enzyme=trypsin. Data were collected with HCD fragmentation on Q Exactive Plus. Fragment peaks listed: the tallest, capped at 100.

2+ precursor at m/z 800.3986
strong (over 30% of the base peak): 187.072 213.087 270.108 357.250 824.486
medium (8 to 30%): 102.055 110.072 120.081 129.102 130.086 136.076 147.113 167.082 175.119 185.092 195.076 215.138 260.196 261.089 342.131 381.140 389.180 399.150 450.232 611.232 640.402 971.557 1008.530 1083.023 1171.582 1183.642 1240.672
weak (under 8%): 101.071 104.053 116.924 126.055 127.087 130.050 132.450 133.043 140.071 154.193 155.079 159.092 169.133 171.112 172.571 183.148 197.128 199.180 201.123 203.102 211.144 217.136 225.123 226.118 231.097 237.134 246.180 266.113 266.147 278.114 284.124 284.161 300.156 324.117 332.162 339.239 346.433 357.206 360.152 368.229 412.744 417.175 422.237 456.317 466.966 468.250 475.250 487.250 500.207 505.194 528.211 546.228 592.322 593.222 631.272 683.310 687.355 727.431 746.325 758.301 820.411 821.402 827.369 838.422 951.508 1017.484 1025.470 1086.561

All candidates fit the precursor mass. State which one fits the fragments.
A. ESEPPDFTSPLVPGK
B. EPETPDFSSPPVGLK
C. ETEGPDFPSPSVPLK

Option C. Ion matches (b and y): 1 for A, 3 for B and 13 for C.

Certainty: 0.99
Peak labels: 824.49 = y8; 357.25 = y3; 213.09 = b2-H2O; 187.07 = int. EG; 270.11 = int. GPD; 640.40 = y6; 147.11 = y1; 102.06 = a1; 1183.64 = y11; 971.56 = y9; 1240.67 = y12; 399.15 = b4-H2O; 120.08 = Imm-F; 129.10 = y1-H2O; 185.09 = int. PS; 342.13 = b3-H2O; 130.09 = y1-NH3; 611.23 = b6-H2O; 260.20 = y2; 167.08 = int. PS-H2O; 211.14 = int. PL; 231.10 = b2; 183.15 = int. PL-CO; 197.13 = int. VP; 339.24 = y3-H2O; 592.32 = y11++; 360.15 = int. PDF; 727.43 = y7; 412.74 = y8++; 417.18 = int. GPDF; 332.16 = int. FPS; 266.11 = int. EGP-H2O; 758.30 = b7-H2O; 456.32 = y4; 284.12 = int. EGP; 203.10 = a2; 284.16 = int. PSV; 169.13 = int. VP-CO